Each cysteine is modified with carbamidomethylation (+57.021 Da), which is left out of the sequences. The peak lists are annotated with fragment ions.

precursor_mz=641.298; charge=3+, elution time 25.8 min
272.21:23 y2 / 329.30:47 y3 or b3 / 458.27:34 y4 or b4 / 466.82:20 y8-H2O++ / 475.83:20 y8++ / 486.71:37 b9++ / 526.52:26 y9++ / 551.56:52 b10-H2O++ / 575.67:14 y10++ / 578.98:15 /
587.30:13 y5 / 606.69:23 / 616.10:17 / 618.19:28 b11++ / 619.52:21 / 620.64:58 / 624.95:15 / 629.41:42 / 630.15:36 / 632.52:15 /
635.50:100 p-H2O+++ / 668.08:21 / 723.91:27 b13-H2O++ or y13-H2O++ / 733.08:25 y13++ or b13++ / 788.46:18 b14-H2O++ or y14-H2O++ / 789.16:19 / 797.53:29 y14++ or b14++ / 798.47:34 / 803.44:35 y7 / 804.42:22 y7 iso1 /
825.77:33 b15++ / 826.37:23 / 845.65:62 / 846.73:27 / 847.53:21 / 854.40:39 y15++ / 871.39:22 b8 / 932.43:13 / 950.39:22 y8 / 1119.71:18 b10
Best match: TLNEGQEVTFDTEEGPR 0.99
Modified residues: none
Theoretical neutral mass: 1920.8701 Da
Explained intensity: 60%
Bond coverage: 8 of 16
Protein: Cold-shock protein (B2M23_10720, A0AAC9QUR8)
Residues: 40-56
Neutral mass: 1920.872 Da

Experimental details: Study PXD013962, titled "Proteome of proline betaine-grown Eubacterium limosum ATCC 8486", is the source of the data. Sample: Eubacterium limosum. Sample conditions: strain: ATCC 8486; material: cells; medium: defined medium with 50 mM proline betaine; treatment: growth substrate proline betaine. The protease used was trypsin. The spectra were recorded on Orbitrap Fusion. Expect fragment mass errors of up to 0.5 m/z.